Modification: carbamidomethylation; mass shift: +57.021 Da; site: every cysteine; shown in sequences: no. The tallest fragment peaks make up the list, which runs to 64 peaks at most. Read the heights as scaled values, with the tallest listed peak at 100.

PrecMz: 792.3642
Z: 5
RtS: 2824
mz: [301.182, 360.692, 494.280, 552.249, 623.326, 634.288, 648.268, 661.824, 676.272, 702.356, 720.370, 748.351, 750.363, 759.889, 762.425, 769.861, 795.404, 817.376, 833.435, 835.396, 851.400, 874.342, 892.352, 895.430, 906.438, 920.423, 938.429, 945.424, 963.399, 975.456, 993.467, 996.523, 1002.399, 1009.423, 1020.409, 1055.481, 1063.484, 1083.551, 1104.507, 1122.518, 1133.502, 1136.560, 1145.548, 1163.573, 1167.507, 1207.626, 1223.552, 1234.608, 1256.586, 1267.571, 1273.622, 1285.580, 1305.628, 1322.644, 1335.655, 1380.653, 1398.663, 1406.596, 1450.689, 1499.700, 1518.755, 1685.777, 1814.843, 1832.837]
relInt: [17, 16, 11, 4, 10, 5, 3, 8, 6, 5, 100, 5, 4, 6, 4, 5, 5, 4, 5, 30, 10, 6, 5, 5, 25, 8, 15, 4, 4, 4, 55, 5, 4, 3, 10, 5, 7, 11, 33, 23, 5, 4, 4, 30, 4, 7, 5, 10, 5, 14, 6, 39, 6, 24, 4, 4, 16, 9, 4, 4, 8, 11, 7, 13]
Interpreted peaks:
494.280  y4
623.326  y5 +E
720.370  y6 +P
360.692  y6^2
835.396  y7 +D
906.438  y8 +A
993.467  y9 +S
1163.573  y11 +GL
1234.608  y12 +A
1335.655  y13 +T
1450.689  y14 +D
1063.484  y20^2
851.400  b8
938.429  b9 +S
1122.518  b11 +PS
1285.580  b12 +Y
1398.663  b13 +L
1499.700  b14 +T
1685.777  b16 +GE
1832.837  b17 +F
702.356  y6-18
817.376  y7-18
975.456  y9-18
1145.548  y11-18
920.423  b9-18
1104.507  b11-18
1267.571  b12-18
1380.653  b13-18
1814.843  b17-18
676.272  internal PGDYGW
Proposed sequence: YLGPFSGESPSYLTGEFPGDYGWDTAGLSADPETFAR, 0.99
Modifications: none | Precursor mass error: +3.9 ppm | Intensity explained: 71% | Cleavages seen: 18 of 36

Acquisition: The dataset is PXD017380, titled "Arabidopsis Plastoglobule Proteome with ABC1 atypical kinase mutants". Material from Arabidopsis thaliana was analysed. The protease used was trypsin. The mass spectrometer used for acquisition was Q Exactive.